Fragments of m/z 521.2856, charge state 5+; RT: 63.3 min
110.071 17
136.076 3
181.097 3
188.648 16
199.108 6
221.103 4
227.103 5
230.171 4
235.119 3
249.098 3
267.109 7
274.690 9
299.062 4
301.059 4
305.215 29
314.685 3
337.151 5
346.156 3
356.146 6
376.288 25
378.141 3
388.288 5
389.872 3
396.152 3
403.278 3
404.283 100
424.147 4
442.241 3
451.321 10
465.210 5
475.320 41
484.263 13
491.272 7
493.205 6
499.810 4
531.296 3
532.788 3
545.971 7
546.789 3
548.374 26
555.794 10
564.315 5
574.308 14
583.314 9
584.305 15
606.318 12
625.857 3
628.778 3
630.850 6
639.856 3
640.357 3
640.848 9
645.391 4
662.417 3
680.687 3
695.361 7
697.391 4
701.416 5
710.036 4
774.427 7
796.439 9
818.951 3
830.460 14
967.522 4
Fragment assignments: 110.071: imm. H, 181.097: internal PT-18, 199.108: internal PT, 227.103: internal PE, 235.119: internal HP, 249.098: internal EH-18, 267.109: internal EH, 274.690: y2^2, 305.215: cleaved tag, 356.146: internal PEE, 376.288: a1, 378.141: internal EEH-18, 396.152: internal EEH, 404.283: b1, 451.321: y1, 465.210: internal EHPT, 475.320: b2, 484.263: b6^2, 493.205: internal PEEH, 532.788: b7^2, 546.789: y7-18^2, 548.374: y2, 555.794: y7^2, 574.308: b8-18^2, 583.314: b8^2, 606.318: y8^2, 630.850: b9-18^2, 639.856: b9^2, 640.357: b9^2 iso1, 645.391: y3-17, 662.417: y3, 701.416: b4, 710.036: y16^3, 830.460: b5, 967.522: b6
Call: [TMTpro]-VAPEEHPTLLTEAPLNPK[TMTpro] with a calcium ion in place of two protons (+37.947 Da) (unlocalised)
Est. probability: 90%

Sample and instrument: The sample under study is from Mus musculus. Conditions of this sample: material: heart. Proteolysis: trypsin. Run on Orbitrap Fusion Lumos, fragmented with HCD.